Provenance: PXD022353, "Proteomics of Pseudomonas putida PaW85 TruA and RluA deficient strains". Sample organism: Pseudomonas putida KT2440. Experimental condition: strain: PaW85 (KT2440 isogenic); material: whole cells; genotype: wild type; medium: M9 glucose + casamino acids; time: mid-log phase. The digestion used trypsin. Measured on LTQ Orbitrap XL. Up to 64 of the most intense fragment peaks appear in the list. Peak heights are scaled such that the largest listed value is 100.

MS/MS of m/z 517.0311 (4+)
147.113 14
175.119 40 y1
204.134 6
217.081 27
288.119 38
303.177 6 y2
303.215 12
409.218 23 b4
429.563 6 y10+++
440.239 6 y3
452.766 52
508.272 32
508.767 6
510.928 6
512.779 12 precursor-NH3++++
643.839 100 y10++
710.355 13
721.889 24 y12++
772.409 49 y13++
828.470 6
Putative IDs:
- HSALITGVPVREEVHHQR	0.90
Theoretical neutral mass: 2064.0977 Da
Share of listed intensity explained: 56%
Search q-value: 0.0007
From protein: Apolipoprotein N-acyltransferase (lnt, Q88DN4)
Measured neutral mass: 2064.095 Da